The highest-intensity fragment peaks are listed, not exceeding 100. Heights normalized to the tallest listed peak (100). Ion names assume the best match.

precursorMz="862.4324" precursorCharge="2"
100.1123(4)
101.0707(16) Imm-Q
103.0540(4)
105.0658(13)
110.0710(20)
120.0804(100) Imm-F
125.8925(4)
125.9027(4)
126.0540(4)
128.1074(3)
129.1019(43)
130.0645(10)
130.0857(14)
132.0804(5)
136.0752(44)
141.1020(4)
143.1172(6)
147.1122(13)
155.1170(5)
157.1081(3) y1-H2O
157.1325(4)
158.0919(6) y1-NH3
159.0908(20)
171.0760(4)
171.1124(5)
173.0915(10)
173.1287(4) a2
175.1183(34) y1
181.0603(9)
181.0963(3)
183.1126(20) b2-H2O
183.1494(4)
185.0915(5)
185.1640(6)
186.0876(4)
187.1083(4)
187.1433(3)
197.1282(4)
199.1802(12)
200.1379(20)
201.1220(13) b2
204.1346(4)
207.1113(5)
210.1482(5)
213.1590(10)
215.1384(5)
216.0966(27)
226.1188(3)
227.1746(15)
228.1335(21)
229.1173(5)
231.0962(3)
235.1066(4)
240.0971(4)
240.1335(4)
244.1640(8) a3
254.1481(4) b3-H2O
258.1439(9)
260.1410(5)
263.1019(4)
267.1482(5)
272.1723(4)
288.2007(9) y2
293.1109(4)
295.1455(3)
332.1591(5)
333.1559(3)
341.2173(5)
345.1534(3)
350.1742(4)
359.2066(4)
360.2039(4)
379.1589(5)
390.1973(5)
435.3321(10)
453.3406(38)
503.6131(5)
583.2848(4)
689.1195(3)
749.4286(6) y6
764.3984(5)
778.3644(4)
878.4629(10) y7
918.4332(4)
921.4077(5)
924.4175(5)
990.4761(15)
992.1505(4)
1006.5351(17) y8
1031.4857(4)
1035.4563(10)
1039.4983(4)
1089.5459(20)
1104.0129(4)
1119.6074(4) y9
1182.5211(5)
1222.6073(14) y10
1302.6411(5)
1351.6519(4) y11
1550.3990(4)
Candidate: VTATECIQEQSFVIR 0.99
Mods: none | Elemental formula: C74H122N20O25S | Monoisotopic mass: 1722.8611 Da | Matched intensity: 29% | Cleavages seen: 9 of 14 | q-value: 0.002 | Organism: Homo sapiens | Observed mass: 1722.850 Da

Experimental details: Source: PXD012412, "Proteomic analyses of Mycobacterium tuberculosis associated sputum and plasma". The study covers Mycobacterium tuberculosis and Homo sapiens. Sample details: extract: FASP tryptic digest. The protease used was trypsin. Instrument used: Q Exactive. Fragmentation used: HCD.